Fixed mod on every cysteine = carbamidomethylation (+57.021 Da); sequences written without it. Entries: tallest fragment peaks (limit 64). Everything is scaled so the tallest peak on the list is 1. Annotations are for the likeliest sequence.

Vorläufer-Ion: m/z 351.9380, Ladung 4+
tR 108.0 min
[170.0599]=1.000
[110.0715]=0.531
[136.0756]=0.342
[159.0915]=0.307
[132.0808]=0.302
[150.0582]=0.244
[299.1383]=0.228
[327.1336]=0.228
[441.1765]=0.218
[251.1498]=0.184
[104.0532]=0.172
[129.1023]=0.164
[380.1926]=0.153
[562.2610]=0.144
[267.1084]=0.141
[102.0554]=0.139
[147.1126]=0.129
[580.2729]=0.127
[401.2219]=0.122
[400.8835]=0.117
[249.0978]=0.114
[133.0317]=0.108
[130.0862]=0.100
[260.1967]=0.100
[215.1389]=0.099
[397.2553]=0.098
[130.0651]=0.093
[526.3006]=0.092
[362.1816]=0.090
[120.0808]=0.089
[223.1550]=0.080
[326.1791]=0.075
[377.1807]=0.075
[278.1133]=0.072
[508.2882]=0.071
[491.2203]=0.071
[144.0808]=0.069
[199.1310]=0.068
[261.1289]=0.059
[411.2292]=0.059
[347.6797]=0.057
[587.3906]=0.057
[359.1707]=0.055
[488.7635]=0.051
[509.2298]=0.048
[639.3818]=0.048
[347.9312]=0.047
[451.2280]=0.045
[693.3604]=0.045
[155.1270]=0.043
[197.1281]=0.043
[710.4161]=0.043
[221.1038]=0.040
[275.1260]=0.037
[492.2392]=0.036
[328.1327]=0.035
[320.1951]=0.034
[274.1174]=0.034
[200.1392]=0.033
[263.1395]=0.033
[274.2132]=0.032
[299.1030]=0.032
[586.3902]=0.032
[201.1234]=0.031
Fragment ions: 147.1126 = y1 +K; 260.1967 = y2 +L; 397.2553 = y3 +H; 199.1310 = y3++; 526.3006 = y4 +E; 639.3818 = y5 +L; 320.1951 = y5++; 710.4161 = y6 +A; 488.7635 = y8++ +HE; 326.1791 = y8+++; 129.1023 = y1-H2O; 130.0862 = y1-NH3; 508.2882 = y4-H2O; 411.2292 = y7-H2O++; 401.2219 = a3; 347.6797 = p-NH3++++; 362.1816 = internal ELH-H2O; 380.1926 = internal ELH; 451.2280 = internal LHEA; 102.0554 = imm(E); 110.0715 = imm(H); 159.0915 = imm(W); 347.9312 = p-NH3++++ isotope
Leading candidate: WELHEALEHLK
Probability correct: 99%
Formula: C65H97N17O18
Theoretical neutral mass: 1403.7197 Da
Error: +2.2 ppm
Bonds covered: 7 of 10
Organism: Homo sapiens
Observed mass: 1403.723 Da

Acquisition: Source organism: Homo sapiens. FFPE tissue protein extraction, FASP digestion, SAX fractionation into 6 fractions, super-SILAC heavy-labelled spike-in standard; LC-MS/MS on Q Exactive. The sample: material: prostate tissue, FFPE radical prostatectomy; extract: whole cell protein extract, FASP digest; method: super-SILAC spike-in, SAX fractionation, Q Exactive. Proteolytic enzyme: trypsin. The technique used to fragment the peptides was HCD.